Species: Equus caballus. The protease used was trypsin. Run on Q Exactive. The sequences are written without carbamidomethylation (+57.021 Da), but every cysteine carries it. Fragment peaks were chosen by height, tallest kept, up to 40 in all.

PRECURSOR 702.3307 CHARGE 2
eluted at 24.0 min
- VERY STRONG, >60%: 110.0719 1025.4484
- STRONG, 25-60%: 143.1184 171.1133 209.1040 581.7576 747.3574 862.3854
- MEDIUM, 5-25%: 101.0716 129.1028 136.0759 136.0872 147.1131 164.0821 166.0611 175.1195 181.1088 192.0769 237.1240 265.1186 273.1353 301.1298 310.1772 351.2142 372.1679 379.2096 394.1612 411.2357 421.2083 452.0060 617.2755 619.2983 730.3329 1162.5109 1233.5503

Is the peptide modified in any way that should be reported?
No, none to report.

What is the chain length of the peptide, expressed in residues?
Residue count: 12.

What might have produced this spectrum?
AVAHYDQQMGQR
Certainty: 0.99

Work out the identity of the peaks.
  175.1195 y1
  619.2983 y5
  747.3574 y6
  862.3854 y7
  1025.4484 y8
  1162.5109 y9
  581.7576 y9++
  1233.5503 y10
  617.2755 y10++
  171.1133 b2
  379.2096 b4
  730.3329 y6-NH3
  143.1184 a2
  351.2142 a4
  181.1088 int. AH-CO
  209.1040 int. AH
  273.1353 int. HY-CO
  301.1298 int. HY
  372.1679 int. AHY
  101.0716 Imm-Q
  110.0719 Imm-H
  136.0759 Imm-Y

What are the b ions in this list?
b2 and b4.

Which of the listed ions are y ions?
y1, y5, y6, y7, y8, y9 and y10.

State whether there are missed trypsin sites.
It has none.

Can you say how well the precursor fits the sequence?
Calc. m/z 702.3279, error +4.0 ppm.